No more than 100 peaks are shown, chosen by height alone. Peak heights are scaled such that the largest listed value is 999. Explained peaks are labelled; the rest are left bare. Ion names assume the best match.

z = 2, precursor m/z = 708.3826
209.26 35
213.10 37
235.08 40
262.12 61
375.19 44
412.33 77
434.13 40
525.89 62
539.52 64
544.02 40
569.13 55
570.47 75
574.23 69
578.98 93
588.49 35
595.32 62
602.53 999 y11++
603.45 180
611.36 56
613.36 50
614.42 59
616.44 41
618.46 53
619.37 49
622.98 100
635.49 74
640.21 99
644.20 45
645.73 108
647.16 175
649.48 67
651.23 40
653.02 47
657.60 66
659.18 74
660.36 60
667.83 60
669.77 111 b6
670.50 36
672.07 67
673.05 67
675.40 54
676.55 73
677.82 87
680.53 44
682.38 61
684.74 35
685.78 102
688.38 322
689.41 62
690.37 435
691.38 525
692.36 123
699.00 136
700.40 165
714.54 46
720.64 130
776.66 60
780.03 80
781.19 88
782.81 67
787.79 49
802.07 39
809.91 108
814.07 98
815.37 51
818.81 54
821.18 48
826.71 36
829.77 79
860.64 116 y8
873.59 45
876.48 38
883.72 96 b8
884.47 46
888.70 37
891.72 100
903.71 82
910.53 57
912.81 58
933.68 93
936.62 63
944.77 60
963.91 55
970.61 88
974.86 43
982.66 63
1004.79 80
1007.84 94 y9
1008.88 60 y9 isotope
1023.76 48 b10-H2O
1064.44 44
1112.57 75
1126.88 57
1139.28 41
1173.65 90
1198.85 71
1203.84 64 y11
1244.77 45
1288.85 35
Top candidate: VLPVM(+15.99)IDVGTNNK 0.90
PTMs: oxidation on M5
Molecular formula: C61H106N16O20S
Monoisotopic mass: 1414.7490 Da
Error: +1.2 ppm
Share of listed intensity explained: 18%
Backbone bonds with an ion: 5 of 12
Neutral mass: 1414.751 Da
Order taken from the database: V1-L2, P3-V4, D7-V8, G9-K13

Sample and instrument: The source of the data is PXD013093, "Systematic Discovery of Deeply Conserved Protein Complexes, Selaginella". The biological material was derived from Selaginella moellendorffii. The protease here was trypsin. For these measurements the instrument was Orbitrap Fusion Lumos. Fragment tolerance: 0.5 m/z.